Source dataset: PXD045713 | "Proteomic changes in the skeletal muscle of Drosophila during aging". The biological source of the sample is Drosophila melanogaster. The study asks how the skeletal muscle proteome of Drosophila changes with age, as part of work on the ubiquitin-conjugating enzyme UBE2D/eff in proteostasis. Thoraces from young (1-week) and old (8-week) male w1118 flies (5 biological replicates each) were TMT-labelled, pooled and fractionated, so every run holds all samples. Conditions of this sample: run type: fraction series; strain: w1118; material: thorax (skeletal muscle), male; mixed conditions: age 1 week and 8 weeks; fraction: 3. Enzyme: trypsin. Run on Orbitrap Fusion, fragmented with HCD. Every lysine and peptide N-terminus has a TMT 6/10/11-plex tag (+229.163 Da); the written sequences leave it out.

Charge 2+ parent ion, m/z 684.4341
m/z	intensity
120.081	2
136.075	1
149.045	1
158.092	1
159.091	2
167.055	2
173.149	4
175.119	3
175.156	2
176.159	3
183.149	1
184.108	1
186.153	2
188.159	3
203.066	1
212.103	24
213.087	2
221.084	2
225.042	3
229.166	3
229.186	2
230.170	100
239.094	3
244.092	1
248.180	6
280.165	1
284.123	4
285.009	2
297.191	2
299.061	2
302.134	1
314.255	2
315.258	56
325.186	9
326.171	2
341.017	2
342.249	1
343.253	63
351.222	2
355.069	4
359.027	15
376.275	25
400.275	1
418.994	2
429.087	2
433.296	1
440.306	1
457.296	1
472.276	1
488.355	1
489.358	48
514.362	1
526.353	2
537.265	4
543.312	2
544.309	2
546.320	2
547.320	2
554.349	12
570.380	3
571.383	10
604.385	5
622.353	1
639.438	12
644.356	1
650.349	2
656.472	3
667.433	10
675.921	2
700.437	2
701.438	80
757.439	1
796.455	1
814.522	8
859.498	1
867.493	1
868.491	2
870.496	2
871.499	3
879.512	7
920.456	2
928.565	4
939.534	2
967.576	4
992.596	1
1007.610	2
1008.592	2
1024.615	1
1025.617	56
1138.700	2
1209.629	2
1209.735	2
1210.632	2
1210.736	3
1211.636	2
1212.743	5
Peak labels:
376.275	y1 +K
489.358	y2 +I
604.385	y3 +D
701.438	y4 +P
351.222	y4++
814.522	y5 +I
928.565	y6 +N
1025.617	y7 +P
343.253	b1 +I
440.306	b2 +P
554.349	b3 +N
667.433	b4 +I
879.512	b6 +PD
992.596	b7 +I
1007.610	y7-H2O
1008.592	y7-NH3
315.258	a1
526.353	a3
639.438	a4
675.921	precursor-NH3++
184.108	int. PN-CO
212.103	int. PN
213.087	int. PD
325.186	int. PNI
326.171	int. IPD
537.265	int. PNIPD
650.349	int. PNIPDI
230.170	cleaved tag
What it could be: {"IPNIPDIK": "99%"}
Chemical formula: C58[13C]8H112N12[15N]2O16; Theoretical neutral mass: 1366.8590 Da; Precursor error: -3.9 ppm; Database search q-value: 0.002; Observed mass: 1366.854 Da; Order not shown by the fragments: none